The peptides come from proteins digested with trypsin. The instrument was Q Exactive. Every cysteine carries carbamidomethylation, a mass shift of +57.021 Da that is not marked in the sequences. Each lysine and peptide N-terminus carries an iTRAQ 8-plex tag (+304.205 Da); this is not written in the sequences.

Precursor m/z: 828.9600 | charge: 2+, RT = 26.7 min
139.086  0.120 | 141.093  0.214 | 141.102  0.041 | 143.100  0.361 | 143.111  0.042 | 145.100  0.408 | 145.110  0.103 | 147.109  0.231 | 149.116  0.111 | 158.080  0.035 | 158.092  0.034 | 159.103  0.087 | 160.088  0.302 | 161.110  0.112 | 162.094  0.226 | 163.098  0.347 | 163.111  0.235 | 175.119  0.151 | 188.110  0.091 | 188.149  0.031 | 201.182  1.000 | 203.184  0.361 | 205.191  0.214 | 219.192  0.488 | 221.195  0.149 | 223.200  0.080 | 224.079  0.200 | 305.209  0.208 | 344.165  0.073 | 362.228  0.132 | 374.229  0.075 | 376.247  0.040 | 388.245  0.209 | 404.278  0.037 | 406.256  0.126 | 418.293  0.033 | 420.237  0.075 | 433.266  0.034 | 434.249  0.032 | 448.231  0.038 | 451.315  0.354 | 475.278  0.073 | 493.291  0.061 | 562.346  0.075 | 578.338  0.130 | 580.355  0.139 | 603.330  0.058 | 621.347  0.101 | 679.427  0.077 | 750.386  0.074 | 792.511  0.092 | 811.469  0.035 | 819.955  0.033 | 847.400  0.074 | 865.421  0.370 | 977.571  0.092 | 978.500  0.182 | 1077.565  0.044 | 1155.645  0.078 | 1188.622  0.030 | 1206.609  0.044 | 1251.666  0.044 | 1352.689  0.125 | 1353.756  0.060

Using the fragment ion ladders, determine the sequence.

Precursor m/z 828.9600, charge 2+, neutral mass 1655.905 Da.

y series, C-terminal end first, starting from the mass of water plus a proton (19.018):
y1 451.315: +432.297 = K(+304.21)
y2 580.355: +129.040 = E
y3 679.427: +99.072 = V
y4 792.511: +113.084 = L/I
y ion 1251.666: +459.155 = unidentified residues
Step from the last y ion to MH+: 405.25 = T with the terminal +304.21

The b ladder begins at 1.007 (a proton) and is read from the N-terminus:
b1 406.256: +405.249 = T with the terminal +304.21
b2 493.291: +87.035 = S
b3 621.347: +128.056 = Q
b4 750.386: +129.039 = E
b5 865.421: +115.035 = D
b6 978.500: +113.079 = L/I
b7 1077.565: +99.065 = V
b8 1206.609: +129.044 = E
What is left from the last b ion to MH+ less water: 432.29 = K(+304.21)

Peptide match TSQEDLVEK; calc. mass 1655.919 Da. The ladders do not distinguish L from I.

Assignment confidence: high, 99%
Annotated peaks: 305.21 -> tag ion | 388.25 -> y4-NH3(2+) | 406.26 -> b1 | 451.32 -> y1 | 475.28 -> b2-H2O | 493.29 -> b2 | 562.35 -> y2-H2O | 580.36 -> y2 | 603.33 -> b3-H2O | 621.35 -> b3 | 679.43 -> y3 | 750.39 -> b4 | 792.51 -> y4 | 819.96 -> prec-H2O(2+) | 847.40 -> b5-H2O | 865.42 -> b5 | 978.50 -> b6 | 1077.57 -> b7 | 1206.61 -> b8 | 1251.67 -> y8